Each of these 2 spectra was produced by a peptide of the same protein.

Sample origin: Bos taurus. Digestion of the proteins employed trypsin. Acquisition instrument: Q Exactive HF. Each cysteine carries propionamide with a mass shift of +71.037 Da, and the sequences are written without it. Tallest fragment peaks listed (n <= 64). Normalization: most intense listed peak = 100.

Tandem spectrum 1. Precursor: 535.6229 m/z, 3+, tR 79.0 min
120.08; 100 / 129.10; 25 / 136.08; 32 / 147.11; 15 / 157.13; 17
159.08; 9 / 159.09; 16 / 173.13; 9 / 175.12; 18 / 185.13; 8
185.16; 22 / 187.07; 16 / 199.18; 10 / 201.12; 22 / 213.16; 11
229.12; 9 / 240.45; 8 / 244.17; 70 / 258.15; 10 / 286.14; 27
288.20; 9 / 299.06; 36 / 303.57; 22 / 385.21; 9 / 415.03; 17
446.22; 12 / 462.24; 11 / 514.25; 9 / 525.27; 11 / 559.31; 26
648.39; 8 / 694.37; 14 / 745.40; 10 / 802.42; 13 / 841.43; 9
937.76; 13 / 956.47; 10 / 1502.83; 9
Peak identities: y1+ +K = 147.11, y2+ +P = 244.17, y4+ +SD = 446.22, y5+ +L = 559.31, y7+ +SV = 745.40, y8+ +G = 802.42, b2+ +AD = 187.07, b3+ +V = 286.14, b4+ +V = 385.21, y1-H2O+ = 129.10, a2+ = 159.08, a3+ = 258.15, int IS-CO = 173.13, int VI-CO = 185.16, int IS = 201.12, int VI = 213.16, immonium F = 120.08
Interpretation: ADVVISAFGSVLSDPK
How sure: 99%

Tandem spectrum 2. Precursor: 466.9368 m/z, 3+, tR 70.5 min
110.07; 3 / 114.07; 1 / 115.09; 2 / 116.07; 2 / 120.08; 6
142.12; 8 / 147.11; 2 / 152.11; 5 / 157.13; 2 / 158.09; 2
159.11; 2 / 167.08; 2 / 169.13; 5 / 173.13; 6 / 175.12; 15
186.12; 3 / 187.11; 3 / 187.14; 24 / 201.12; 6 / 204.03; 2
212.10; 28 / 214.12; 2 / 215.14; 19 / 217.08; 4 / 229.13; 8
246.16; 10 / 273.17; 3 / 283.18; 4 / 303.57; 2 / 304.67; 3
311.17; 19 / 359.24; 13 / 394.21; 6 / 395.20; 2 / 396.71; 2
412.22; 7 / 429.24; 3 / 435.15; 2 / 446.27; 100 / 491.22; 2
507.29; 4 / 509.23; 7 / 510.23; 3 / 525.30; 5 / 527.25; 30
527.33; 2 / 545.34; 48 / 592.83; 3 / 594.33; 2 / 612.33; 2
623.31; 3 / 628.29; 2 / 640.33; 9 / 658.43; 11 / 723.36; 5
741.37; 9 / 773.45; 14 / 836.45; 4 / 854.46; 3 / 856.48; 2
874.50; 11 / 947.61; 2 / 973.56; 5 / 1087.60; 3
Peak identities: y1+ +R = 175.12, y2+ +A = 246.16, y3+ +I = 359.24, y4+ +S = 446.27, y5+ +V = 545.34, y5++ = 273.17, y6+ +I = 658.43, y7+ +D = 773.45, y8+ +T = 874.50, y9+ +V = 973.56, y10+ +N = 1087.60, y11++ +P = 592.83, b2+ +LT = 215.14, b5+ +PNV = 525.30, b7+ +TD = 741.37, b8+ +I = 854.46, y1-NH3+ = 158.09, y2-NH3+ = 229.13, y4-NH3+ = 429.24, y5-H2O+ = 527.33, y8-H2O+ = 856.48, b5-H2O+ = 507.29, b7-H2O+ = 723.36, b8-H2O+ = 836.45, a2+ = 187.14, int VS-CO = 159.11, int VT-CO = 173.13, int NV-CO = 186.12, int VS = 187.11, int VT = 201.12, int PN = 212.10, int NV = 214.12, int TD = 217.08, int PNV = 311.17, int TPNV = 412.22, int PNVTD = 527.25, int PNVTDI = 640.33
Interpretation: LTPNVTDIVSIAR
How sure: 99%

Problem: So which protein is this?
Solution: Dihydropyrimidine dehydrogenase [NADP(+)] (DPYD, Q28007).

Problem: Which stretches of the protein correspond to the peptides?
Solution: ADVVISAFGSVLSDPK (431-446), LTPNVTDIVSIAR (710-722).

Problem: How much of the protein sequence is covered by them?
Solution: 3% of the sequence (29 out of 1025 residues).